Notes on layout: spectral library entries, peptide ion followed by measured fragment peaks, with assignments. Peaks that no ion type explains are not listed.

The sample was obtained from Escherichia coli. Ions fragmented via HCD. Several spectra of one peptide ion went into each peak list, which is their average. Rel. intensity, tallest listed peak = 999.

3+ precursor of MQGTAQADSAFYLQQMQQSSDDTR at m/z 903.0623
242.150[195] (int(LQ))
243.079[82] (b2-NH3)
249.160[102] (int(YL-CO))
257.124[218] (int(QQ))
260.106[278] (b2)
276.166[999] (y2)
277.154[75] (int(YL))
283.143[72] (int(FY-CO))
306.144[76] (int(SAF))
311.138[67] (int(FY))
317.128[44] (b3)
370.208[78] (int(LQQ))
391.193[208] (y3)
405.213[51] (int(YLQ))
418.174[41] (b4)
469.205[60] (int(SAFY))
471.203[45] (b5-H2O)
489.212[44] (b5)
506.220[121] (y4)
593.252[271] (y5)
617.270[77] (b6)
680.284[624] (y6)
688.307[53] (b7)
790.332[81] (y7-H2O)
791.318[167] (y7-NH3)
803.334[79] (b8)
808.342[411] (y7)
872.355[55] (b9-H2O)
918.391[83] (y8-H2O)
919.376[197] (y8-NH3)
936.401[505] (y8)
943.393[115] (b10-H2O)
961.404[239] (b10)
1067.441[569] (y9)
1090.461[110] (b11-H2O)
1108.471[300] (b11)
1178.473[157] (y10-NH3)
1195.501[405] (y10)
1254.520[61] (b12-NH3)
1271.534[132] (b12)
1306.534[145] (y11-NH3)
1323.559[269] (y11)
1436.641[116] (y12)
Match probability: 99%